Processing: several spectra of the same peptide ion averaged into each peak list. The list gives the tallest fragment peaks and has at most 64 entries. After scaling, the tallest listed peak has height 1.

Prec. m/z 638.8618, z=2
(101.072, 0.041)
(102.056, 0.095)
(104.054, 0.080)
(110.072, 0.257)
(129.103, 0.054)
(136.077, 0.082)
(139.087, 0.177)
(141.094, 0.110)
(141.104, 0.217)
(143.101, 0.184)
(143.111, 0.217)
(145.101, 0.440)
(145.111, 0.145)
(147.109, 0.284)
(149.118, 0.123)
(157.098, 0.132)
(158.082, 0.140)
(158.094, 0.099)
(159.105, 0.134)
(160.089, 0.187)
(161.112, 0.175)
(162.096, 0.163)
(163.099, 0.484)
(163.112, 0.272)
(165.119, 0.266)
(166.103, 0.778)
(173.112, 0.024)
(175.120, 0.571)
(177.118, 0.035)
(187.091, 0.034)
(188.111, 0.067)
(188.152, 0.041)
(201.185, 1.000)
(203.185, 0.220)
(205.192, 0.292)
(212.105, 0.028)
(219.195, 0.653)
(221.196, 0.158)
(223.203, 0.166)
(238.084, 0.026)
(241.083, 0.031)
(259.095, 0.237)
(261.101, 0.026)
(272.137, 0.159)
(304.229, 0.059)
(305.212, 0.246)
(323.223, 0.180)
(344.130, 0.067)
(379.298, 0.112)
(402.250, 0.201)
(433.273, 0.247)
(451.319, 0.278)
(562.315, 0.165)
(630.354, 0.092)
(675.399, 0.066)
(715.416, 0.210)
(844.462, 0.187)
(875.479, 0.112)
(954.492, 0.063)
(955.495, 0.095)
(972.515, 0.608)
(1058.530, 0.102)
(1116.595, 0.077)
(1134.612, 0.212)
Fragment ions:
  101.072 Imm-Q
  102.056 Imm-E
  158.094 y1-NH3
  175.120 y1
  272.137 y2-NH3
  305.212 whole tag
  402.250 y3
  433.273 b1
  562.315 b2
  630.354 p-NH3²⁺
  675.399 b3
  715.416 y6
  844.462 y7
  875.479 b5
Best hit: [iTRAQ8plex]-QEIAEINR [0.99]
Modified residues: an iTRAQ 8-plex tag on the N-terminus; Molecular formula: C47[13C]7H93N16[15N]O18; Intensity explained: 20%; Bond coverage: 5 of 7

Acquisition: The sample derives from Escherichia coli. Fragmentation type: HCD.